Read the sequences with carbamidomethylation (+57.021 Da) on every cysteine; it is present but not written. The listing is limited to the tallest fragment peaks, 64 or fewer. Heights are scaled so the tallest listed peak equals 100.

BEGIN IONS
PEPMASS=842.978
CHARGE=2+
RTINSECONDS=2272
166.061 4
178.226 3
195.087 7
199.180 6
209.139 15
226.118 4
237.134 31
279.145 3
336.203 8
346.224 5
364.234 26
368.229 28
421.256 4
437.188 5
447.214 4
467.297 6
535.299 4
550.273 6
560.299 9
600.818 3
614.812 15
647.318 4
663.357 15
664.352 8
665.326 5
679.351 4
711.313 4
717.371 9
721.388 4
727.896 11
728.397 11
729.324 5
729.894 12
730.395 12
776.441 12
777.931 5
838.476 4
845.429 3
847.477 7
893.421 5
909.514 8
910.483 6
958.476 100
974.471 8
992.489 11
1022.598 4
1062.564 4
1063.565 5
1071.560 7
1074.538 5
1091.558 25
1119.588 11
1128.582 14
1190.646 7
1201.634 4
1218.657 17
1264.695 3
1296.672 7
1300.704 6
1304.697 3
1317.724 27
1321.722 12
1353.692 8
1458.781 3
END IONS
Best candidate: IIHGNQIATNGVVHVI (99%)
PTMs: none
Formula: C75H125N23O21
Bonds covered: 12 of 15
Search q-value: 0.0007
Protein match: Periostin (POSTN, Q15063)
Location: 211-226
Neutral mass: 1683.941 Da
Order taken from the database: T9-N10, V15-I16
Fragment assignments: 368.229 (y3+); 467.297 (y4+); 838.476 (y8+); 909.514 (y9+); 1022.598 (y10+); 1264.695 (y12+); 1321.722 (y13+); 1458.781 (y14+); 729.894 (y14++); 364.234 (b3+); 421.256 (b4+); 535.299 (b5+); 663.357 (b6+); 776.441 (b7+); 847.477 (b8+); 1062.564 (b10+); 1119.588 (b11+); 560.299 (b11++); 1218.657 (b12+); 1317.724 (b13+); 727.896 (b14++); 1304.697 (y13-NH3+); 346.224 (b3-H2O+); 1201.634 (b12-NH3+); 1300.704 (b13-NH3+); 199.180 (a2+); 195.087 (int. HG); 209.139 (int. VH-CO); 237.134 (int. VH); 336.203 (int. VVH); 437.188 (int. HGNQ); 728.397 (b14++ iso1); 730.395 (y14++ iso1); 1063.565 (b10+ iso1)

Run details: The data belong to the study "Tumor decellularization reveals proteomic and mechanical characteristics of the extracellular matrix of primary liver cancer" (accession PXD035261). This one is from Homo sapiens. The enzyme used for digestion was trypsin. Fragmentation was carried out by HCD, with Orbitrap Fusion Lumos as the instrument.